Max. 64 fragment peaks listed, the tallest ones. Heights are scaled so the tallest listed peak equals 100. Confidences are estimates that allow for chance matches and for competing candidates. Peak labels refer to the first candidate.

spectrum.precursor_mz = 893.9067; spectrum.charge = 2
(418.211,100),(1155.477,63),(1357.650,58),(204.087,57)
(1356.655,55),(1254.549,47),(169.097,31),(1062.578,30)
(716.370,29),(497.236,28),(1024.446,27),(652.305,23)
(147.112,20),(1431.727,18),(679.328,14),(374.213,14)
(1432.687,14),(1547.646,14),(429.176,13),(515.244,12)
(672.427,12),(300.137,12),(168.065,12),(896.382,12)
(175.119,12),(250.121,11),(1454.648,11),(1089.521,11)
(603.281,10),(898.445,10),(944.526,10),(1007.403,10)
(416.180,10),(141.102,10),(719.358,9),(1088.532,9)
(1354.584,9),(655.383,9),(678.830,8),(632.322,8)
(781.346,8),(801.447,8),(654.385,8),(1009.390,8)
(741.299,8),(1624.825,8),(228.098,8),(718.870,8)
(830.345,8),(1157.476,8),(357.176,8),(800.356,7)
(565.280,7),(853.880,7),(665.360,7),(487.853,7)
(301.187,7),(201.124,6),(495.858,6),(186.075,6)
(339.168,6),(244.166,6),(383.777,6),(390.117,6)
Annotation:
147.112: y1 +K
250.121: y2 +C
418.211: y4 +PA
565.280: y5 +F
652.305: y6 +S
781.346: y7 +E
896.382: y8 +D
1024.446: y9 +Q
1155.477: y10 +M
1254.549: y11 +V
1454.648: y13 +TV
632.322: b7
1007.403: y9-NH3
228.098: b3-H2O
416.180: b5-H2O
515.244: b6-H2O
Candidate: ASSSTVVMQDESFPACK (99%)
Formula: C74H119N19O28S2 | Error: +4.2 ppm | Termini: one end was not made by the enzyme | Residues whose order the peaks leave open: A1-S4, T5-V6, P14-A15

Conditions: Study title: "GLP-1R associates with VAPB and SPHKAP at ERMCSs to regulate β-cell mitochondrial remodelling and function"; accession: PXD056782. organism=Rattus norvegicus. Proteins were proteolysed with trypsin. Fragmentation was carried out by HCD, with Q Exactive as the instrument.